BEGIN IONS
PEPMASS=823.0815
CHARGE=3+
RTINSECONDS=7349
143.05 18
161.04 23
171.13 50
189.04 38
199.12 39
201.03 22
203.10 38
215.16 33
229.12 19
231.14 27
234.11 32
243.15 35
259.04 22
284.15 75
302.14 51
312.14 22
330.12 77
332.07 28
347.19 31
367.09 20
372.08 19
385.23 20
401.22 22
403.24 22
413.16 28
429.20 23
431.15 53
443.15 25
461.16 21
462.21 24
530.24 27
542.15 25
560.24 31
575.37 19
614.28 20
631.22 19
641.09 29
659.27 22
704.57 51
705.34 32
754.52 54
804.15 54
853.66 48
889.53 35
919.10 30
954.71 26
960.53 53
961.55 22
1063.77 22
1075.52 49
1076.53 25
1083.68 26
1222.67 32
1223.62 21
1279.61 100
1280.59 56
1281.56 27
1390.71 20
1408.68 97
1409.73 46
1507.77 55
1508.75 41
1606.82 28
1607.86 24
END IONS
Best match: STIEEAMVVVEGFDAGKEIDLSK
Conf.: 99%
Monoisotopic mass: 2466.2200 Da
Precursor mass error: +1.1 ppm
Matched intensity: 68%
Backbone bonds with an ion: 18 of 22
Protein match: Plastid lipid-associated protein/fibrillin conserved domain-containing protein (LOC101264541, A0A3Q7HS54)
Residues: 79-101
Taxon: Solanum lycopersicum
Stretches of unproven order: S1-T2, G16-E18, S22-K23
Ions assigned: 161.04 is a2 | 189.04 is b2 | 234.11 is y2 | 284.15 is b3-H2O | 302.14 is b3 | 347.19 is y3 | 403.24 is a4 | 413.16 is b4-H2O | 431.15 is b4 | 462.21 is y4 | 530.24 is b10++ or y15-H2O+++ | 542.15 is b5-H2O | 560.24 is b5 | 575.37 is y5 | 614.28 is b12-H2O++ or b6-NH3 | 631.22 is b6 | 704.57 is y6 or y13++ | 754.52 is y14++ or b14++ | 804.15 is y15++ | 853.66 is y16++ | 889.53 is y8 | 919.10 is y17++ | 954.71 is y18++ | 960.53 is y9 | 961.55 is y9 isotope | 1075.52 is y10 | 1076.53 is y10 isotope | 1083.68 is y20++ | 1222.67 is y11 | 1223.62 is y11 isotope | 1279.61 is y12 | 1280.59 is y12 isotope | 1390.71 is y13-H2O | 1408.68 is y13 | 1409.73 is y13 isotope | 1507.77 is y14 | 1508.75 is y14 isotope | 1606.82 is y15 | 1607.86 is y15 isotope

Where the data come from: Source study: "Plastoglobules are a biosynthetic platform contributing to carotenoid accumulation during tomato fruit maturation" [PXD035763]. The biological material was derived from Solanum lycopersicum. Experimental condition: strain: Micro-Tom; material: fruit plastoglobules. Protease for the digest: trypsin. Acquired on Orbitrap Exploris 480. Fragments were measured at unit resolution, so match them within 0.5 m/z.